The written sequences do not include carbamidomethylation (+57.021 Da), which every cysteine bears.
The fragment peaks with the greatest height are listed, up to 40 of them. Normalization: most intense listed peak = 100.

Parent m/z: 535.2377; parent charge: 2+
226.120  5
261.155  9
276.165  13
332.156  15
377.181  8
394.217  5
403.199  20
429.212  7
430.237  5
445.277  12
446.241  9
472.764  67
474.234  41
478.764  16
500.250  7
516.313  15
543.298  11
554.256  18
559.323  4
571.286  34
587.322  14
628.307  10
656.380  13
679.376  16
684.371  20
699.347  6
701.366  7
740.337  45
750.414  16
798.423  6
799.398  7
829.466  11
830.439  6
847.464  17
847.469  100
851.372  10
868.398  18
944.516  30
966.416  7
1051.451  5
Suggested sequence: NSQWYDTR
Estimated confidence: confident, 99%
Lower-ranked matches: none close
PTMs: none
Chemical formula: C46H64N14O16
Calculated mass: 1068.4625 Da
Precursor mass error: -1.5 ppm
Bond coverage: 4 of 7
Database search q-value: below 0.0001
Protein: Probable mitochondrial chaperone bcs1 (SPAC644.07, Q9P6Q3)
Protein's organism: Schizosaccharomyces pombe
Stretches of unproven order: N1-S2, Y5-D6, T7-R8
Matched peaks: 276.165 -> y2, 554.256 -> y4, 740.337 -> y5, 868.398 -> y6, 851.372 -> y6-NH3

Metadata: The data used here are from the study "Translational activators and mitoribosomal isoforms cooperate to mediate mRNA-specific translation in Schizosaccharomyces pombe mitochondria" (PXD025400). Taxon: Schizosaccharomyces pombe 927. The study identifies translational activators (Cbp7, Cbp8) and partners controlling Cytb and Cox1 synthesis in fission yeast mitochondria. cMyc-tagged Cbp7, Mrh5 and Ppr4 were immunoprecipitated from mitochondrial extracts, with an untagged wild type as control, and co-purifying proteins were identified by LC-MS/MS. Recorded for this sample: material: mitochondria; extract: anti-cMyc immunoprecipitate. Cleavage enzyme: trypsin. Data acquired on timsTOF Pro.